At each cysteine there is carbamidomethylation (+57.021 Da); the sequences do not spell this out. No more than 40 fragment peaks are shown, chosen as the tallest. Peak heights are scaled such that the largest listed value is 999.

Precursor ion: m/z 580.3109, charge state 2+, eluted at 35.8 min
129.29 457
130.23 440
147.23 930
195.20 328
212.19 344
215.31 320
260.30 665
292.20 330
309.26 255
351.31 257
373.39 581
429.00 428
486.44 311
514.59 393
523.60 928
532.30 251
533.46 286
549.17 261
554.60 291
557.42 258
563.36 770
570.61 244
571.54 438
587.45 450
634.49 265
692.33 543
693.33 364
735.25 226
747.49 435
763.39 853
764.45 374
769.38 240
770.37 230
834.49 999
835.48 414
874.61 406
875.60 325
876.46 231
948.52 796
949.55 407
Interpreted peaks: 147.23 (y1) | 212.19 (b2) | 260.30 (y2) | 309.26 (b3-NH3) | 373.39 (y3) | 486.44 (y4) | 523.60 (y9++) | 571.54 (prec-H2O++) | 587.45 (y5) | 747.49 (y6) | 769.38 (b7-H2O) | 834.49 (y7) | 835.48 (y7 isotope) | 948.52 (y8) | 949.55 (y8 isotope)
First choice: NPNSCTILIK [99%]
Mods: only the fixed ones
Precursor error: +0.5 ppm
Cleavages seen: 9 of 9
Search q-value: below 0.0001
Observed mass: 1158.607 Da
Order taken from the database: none

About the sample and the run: The biological material was derived from Arabidopsis thaliana. Proteolysis: trypsin. Spectrometer: Orbitrap Fusion. Fragment tolerance: 0.5 m/z.